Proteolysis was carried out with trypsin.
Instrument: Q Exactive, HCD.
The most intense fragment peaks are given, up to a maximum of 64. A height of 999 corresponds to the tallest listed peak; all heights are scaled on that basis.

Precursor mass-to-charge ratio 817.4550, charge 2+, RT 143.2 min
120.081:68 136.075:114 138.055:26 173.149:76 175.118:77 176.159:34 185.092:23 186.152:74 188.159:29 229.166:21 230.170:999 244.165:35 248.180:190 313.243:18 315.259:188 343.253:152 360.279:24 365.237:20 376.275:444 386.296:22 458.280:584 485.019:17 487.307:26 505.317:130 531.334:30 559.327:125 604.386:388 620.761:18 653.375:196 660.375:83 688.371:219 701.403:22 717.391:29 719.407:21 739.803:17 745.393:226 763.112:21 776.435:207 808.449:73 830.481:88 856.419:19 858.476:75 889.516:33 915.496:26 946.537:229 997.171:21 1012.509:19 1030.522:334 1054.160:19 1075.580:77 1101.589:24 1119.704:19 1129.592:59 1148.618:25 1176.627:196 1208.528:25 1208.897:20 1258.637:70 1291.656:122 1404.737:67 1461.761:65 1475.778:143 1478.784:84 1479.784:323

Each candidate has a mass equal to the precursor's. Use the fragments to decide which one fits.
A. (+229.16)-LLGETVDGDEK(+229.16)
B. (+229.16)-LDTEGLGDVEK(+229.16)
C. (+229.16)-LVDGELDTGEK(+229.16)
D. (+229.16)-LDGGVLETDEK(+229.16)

(+229.16)-LDTEGLGDVEK(+229.16), listed as B. The b and y ion matches total 6 for A, 20 for B, 6 for C and 8 for D.

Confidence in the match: 0.99
Assignments:
230.170: whole tag
458.280: b2+
376.275: y1+
604.386: y3+
1030.522: b8+
946.537: y7+
745.393: b5+
688.371: b4+
776.435: y5+
1176.627: y9+
315.259: a1+
343.253: b1+
505.317: y2+
559.327: b3+
1291.656: y10+
830.481: a6+
660.375: a4+
1075.580: y8+
858.476: b6+
808.449: precursor-H2O++
1258.637: b10+
1129.592: b9+
889.516: y6+
531.334: a3+
915.496: b7+
487.307: y2-H2O+
1101.589: a9+
701.403: y4-H2O+
719.407: y4+
1012.509: b8-H2O+